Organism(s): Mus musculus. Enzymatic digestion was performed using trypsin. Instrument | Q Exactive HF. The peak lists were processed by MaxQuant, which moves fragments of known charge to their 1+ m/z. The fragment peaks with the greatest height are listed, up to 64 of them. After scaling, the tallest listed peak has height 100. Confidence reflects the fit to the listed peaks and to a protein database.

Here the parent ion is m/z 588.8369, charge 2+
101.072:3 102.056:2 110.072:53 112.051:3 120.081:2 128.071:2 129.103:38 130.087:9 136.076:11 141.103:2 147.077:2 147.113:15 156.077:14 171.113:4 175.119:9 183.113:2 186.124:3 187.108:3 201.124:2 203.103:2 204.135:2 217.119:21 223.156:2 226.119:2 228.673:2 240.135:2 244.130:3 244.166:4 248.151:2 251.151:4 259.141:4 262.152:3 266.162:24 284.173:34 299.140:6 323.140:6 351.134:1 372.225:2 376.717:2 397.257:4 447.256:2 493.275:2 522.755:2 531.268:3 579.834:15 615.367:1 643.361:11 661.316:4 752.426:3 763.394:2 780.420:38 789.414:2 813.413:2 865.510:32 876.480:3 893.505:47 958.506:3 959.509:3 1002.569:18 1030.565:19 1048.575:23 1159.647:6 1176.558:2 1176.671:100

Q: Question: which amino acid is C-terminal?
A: Residue: lysine (K).

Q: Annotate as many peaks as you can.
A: 1176.671: parent, 110.072: imm(H), 893.505: b7, 780.420: b6, 129.103: y1-H2O, 284.173: y2, 865.510: a7, 266.162: y2-H2O, 1030.565: b8, 1002.569: a8, 579.834: parent-H2O^2+, 147.113: y1, 643.361: b5, 130.087: y1-NH3, 251.151: int HI, 397.257: y3, 752.426: a6, 876.480: b7-NH3, 447.256: b7^2+, 223.156: int HI-CO, 763.394: b6-NH3, 102.056: imm(E), 615.367: a5

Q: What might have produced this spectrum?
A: RILMEHIHK (98%)

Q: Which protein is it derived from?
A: Large ribosomal subunit protein eL19 (Rpl19, P84099), residues 136 to 144.

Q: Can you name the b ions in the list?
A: b5, b6, b7 and b8.

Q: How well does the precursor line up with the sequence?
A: Taking 588.8371 as the calculated m/z, the error equals -0.4 ppm.